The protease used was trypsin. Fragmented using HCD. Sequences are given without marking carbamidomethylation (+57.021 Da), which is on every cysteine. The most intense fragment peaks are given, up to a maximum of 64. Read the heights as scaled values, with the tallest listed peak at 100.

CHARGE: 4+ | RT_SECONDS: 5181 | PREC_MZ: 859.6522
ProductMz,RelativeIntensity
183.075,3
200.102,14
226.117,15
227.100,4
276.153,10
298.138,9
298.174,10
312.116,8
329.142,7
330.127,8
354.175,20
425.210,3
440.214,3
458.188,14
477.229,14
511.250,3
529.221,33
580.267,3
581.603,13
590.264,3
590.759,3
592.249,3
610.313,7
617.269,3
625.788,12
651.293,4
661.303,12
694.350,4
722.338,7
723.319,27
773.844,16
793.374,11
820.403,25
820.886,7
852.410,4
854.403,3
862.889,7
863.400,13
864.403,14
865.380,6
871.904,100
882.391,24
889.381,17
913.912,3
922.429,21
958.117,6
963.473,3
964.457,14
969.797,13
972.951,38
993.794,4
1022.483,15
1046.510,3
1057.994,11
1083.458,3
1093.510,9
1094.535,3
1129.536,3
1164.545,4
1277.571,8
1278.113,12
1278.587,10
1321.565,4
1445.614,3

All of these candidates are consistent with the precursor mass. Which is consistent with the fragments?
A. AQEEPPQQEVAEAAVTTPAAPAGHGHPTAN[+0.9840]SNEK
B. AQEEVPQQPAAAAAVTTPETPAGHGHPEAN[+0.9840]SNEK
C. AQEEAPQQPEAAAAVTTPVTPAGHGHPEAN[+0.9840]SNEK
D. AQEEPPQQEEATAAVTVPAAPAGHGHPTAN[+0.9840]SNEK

AQEEAPQQPEAAAAVTTPVTPAGHGHPEAN[+0.9840]SNEK, listed as C.

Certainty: high
Could also be: AQEEAPQQPEAAAAVTTPVTPAGHGHPEANSN[+0.9840]EK, very low
Annotation for the leading candidate:
| m/z | ion |
|---|---|
| 183.075 | b2-17 |
| 200.102 | b2 |
| 226.117 | int. PQ |
| 227.100 | int. PE |
| 276.153 | y2 |
| 298.138 | int. EAP |
| 298.174 | int. TPV |
| 312.116 | b3-17 |
| 329.142 | b3 |
| 330.127 | int. EEA |
| 354.175 | int. PQQ |
| 425.210 | int. APQQ |
| 440.214 | int. PEAAA |
| 458.188 | b4 |
| 477.229 | y4 |
| 511.250 | int. PEAAAA |
| 529.221 | b5 |
| 580.267 | int. PQQPE |
| 581.603 | y17^3+ |
| 592.249 | y5 |
| 723.319 | y14^2+ |
| 773.844 | y15^2+ |
| 862.889 | y17-18^2+ |
| 863.400 | y17-17^2+ |
| 865.380 | b8-17 |
| 871.904 | y17^2+ |
| 882.391 | b8 |
| 889.381 | y8 |
| 913.912 | y18-17^2+ |
| 922.429 | y18^2+ |
| 969.797 | y29^3+ |
| 972.951 | y19^2+ |
| 1022.483 | y20^2+ |
| 1057.994 | y21^2+ |
| 1083.458 | y10 |
| 1093.510 | y22^2+ |
| 1164.545 | y24^2+ |
| 1445.614 | y14 |